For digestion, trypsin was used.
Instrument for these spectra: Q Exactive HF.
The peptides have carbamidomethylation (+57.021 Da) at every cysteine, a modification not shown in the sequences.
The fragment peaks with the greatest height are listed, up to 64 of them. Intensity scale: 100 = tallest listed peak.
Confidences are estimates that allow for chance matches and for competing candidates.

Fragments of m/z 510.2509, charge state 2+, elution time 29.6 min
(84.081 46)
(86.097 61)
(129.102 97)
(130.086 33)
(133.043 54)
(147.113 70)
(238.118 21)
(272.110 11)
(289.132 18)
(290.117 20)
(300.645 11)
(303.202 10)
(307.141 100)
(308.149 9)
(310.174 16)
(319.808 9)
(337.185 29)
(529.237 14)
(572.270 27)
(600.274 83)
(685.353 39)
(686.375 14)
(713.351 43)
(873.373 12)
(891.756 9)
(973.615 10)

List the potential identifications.
ERENAICK
P(correct): 99%
Other candidates: none found

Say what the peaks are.
imm. K-NH3 at 84.081, imm. L/I at 86.097, y1-H2O at 129.102, y1-NH3 at 130.086, imm. C(cam) at 133.043, y1 at 147.113, y2-H2O at 289.132, y2-NH3 at 290.117, b5++ at 300.645, y2 at 307.141, b4 at 529.237, b5 at 600.274, b6 at 713.351, b7 at 873.373